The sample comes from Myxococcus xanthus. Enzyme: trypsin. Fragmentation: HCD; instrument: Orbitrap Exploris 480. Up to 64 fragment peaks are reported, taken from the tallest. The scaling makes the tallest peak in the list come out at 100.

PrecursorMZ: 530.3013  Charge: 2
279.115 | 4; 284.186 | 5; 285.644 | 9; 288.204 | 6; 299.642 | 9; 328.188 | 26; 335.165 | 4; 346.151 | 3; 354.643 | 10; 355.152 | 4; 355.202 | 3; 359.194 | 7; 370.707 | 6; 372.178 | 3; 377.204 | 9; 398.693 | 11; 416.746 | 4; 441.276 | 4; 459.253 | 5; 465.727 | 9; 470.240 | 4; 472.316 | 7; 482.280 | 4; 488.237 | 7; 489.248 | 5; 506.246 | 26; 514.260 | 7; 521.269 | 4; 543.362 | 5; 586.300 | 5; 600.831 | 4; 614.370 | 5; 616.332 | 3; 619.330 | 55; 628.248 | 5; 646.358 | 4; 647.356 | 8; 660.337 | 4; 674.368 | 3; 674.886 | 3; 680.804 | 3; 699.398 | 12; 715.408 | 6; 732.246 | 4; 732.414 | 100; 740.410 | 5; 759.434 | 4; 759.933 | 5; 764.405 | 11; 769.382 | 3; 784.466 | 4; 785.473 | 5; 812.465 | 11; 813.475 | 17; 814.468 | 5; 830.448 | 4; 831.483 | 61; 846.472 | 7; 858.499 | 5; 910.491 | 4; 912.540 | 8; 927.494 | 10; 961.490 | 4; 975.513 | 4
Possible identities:
#1 DLVLLEETK (99%)
Mods: none
Theoretical neutral mass: 1058.5859 Da
Precursor error: +2.0 ppm
Bond coverage: 5 of 8
Species: Myxococcus xanthus
Order taken from the database: D1-L2, E7-K9
What each peak is:
b3	328.19
y3-H2O	359.19
int(LEE)	372.18
y3	377.20
b4	441.28
y4-H2O	488.24
y4	506.25
y5	619.33
y6	732.41
y7-H2O	813.48
y7	831.48